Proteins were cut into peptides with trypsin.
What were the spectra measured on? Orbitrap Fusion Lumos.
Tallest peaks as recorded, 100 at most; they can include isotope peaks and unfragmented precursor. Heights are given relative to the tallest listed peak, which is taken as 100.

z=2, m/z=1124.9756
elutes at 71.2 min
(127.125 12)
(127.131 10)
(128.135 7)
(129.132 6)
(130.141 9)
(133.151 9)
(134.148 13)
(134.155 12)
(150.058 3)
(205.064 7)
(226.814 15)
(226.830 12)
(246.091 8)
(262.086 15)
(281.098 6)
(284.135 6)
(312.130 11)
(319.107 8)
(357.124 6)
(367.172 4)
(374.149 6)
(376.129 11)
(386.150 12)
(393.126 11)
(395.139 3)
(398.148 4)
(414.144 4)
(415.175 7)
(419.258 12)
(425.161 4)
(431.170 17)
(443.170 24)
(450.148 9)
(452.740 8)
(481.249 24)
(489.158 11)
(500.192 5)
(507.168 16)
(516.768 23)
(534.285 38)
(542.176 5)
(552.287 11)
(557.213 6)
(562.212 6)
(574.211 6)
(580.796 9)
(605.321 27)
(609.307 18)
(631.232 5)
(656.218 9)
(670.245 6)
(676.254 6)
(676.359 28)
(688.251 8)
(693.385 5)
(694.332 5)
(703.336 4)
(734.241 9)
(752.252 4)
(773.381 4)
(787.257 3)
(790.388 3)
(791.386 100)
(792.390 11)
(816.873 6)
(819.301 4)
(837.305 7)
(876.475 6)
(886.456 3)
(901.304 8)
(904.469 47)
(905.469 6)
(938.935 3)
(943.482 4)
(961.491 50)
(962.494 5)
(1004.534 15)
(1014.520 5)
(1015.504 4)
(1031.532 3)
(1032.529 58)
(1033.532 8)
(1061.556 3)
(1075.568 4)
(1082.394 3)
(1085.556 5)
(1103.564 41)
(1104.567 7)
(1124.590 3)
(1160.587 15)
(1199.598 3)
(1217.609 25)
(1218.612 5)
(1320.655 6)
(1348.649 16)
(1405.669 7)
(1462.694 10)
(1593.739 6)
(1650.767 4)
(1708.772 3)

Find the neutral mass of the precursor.
The calculation (m/z − 1.00728) × 2 returns 2247.937 Da.

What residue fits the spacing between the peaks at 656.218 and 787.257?
A difference of 131.039 is observed; it matches methionine (M), residue mass 131.040.

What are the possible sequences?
{"(+304.21)-NDAADLGAAGGMGGMGGM(+15.99)GGMM": "fairly confident, 90%", "(+304.21)-NDAADLGAAGGMGGMGGMGGM(+15.99)M": "doubtful, 10%"}
The peaks do not settle the modification site.

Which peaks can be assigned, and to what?
tag reporter 127.125
tag reporter 127.131
tag reporter 128.135
tag reporter 129.132
tag reporter 130.141
tag reporter 133.151
tag reporter 134.148
tag reporter 134.155
y1 150.058
int. GM(+15.99) 205.064
int. GGM 246.091
int. GGM(+15.99) 262.086
y2 281.098
int. GGM(+15.99)G 319.107
int. MGGM(+15.99) 393.126
y4 395.139
b1 419.258
b2 534.285
y5 542.176
b3 605.321
y7 656.218
b4 676.359
b5-H2O 773.381
y8 787.257
b5 791.386
b5 iso1 792.390
y10-CH4SO 837.305
a6 876.475
b6-H2O 886.456
y10 901.304
b6 904.469
b6 iso1 905.469
b7-H2O 943.482
b7 961.491
b7 iso1 962.494
a8 1004.534
b8-H2O 1014.520
b8-NH3 1015.504
b8 1032.529
b8 iso1 1033.532
a9 1075.568
y13-CH4SO 1082.394
b9-H2O 1085.556
b9 1103.564
b9 iso1 1104.567
b10 1160.587
b11-H2O 1199.598
b11 1217.609
b11 iso1 1218.612
a12 1320.655
b12 1348.649
b13 1405.669
b14 1462.694
b15 1593.739
b16 1650.767

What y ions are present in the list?
y1, y2, y4, y5, y7, y8 and y10.

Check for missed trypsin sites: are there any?
Missed cleavages: none.

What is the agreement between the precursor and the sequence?
A theoretical m/z of 1124.9761 puts the error at -0.4 ppm.

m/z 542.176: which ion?
What appears at m/z 542.176 is y5, namely the last 5 residues (MGGMM), charge 1+.